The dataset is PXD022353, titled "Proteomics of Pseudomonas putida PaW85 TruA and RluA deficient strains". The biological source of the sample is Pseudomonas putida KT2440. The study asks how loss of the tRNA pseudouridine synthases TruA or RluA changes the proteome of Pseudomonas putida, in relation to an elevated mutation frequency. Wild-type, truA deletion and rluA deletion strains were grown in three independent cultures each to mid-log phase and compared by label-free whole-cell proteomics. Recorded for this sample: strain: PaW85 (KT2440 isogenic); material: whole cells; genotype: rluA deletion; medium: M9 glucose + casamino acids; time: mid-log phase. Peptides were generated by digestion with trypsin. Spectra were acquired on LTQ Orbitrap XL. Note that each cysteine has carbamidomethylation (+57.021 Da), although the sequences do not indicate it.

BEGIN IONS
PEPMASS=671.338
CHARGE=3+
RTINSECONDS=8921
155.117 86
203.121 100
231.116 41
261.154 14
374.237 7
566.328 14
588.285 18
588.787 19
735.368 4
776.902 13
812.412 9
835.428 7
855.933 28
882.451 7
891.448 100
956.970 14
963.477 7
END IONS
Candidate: VMASASSSSLKEVTMELGGK
Confidence: 0.90
Modified residues: none | Formula: C83H146N22O31S2 | Share of listed intensity explained: 70% | Bonds covered: 9 of 19 | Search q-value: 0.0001 | Protein's organism: Pseudomonas putida | Precursor neutral mass: 2010.992 Da | Residues whose order the peaks leave open: S6-K11, E12-V13, T14-E16, G18-K20
Marked peaks: 203.121: a2, 231.116: b2, 261.154: y3, 374.237: y4, 735.368: y7, 776.902: y15++, 812.412: y16++, 855.933: y17++, 882.451: y18-H2O++, 891.448: y18++, 956.970: y19++, 963.477: y9